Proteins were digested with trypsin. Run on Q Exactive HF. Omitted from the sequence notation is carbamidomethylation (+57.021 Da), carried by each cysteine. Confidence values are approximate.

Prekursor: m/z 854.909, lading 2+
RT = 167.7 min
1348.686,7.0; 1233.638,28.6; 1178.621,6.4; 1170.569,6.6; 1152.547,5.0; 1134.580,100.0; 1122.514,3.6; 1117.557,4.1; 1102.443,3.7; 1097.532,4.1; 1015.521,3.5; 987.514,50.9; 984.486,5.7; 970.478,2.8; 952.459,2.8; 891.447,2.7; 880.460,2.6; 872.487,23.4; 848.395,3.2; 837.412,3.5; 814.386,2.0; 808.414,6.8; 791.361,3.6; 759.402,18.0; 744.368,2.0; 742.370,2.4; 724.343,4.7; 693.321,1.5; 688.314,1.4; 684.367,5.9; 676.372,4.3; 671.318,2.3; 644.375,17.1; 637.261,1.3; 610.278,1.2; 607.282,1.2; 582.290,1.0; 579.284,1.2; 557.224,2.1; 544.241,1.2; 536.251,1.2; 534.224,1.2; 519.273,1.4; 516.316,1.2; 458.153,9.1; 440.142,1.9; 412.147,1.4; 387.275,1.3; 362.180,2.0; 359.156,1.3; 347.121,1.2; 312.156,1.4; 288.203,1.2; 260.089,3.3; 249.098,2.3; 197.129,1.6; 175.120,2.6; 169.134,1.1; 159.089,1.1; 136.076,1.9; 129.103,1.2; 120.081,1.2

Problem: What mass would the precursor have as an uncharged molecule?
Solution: With 1.00728 as the proton mass, (m/z − 1.00728) × 2 = 1707.803 Da.

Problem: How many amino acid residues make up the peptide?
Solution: 15 amino acid residues.

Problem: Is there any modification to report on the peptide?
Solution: No, there is none to report.

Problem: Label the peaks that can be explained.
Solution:
| m/z | ion |
|---|---|
| 175.120 | y1 +R |
| 288.203 | y2 +L |
| 387.275 | y3 +V |
| 516.316 | y4 +E |
| 644.375 | y5 +Q |
| 759.402 | y6 +D |
| 872.487 | y7 +I |
| 987.514 | y8 +D |
| 1134.580 | y9 +F |
| 1348.686 | y11 +DV |
| 742.370 | y6-NH3 |
| 970.478 | y8-NH3 |
| 1117.557 | y9-NH3 |
| 458.153 | b5-H2O |
| 557.224 | b6-H2O |
| 260.089 | int. SGD |
| 347.121 | int. SSGD |
| 359.156 | int. SGDV |
| 120.081 | immonium F |

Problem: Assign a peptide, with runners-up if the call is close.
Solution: ESSGDVFDIDQEVLR
Match confidence: 99%
Other possibilities: none close

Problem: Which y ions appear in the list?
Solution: y1, y2, y3, y4, y5, y6, y7, y8, y9 and y11.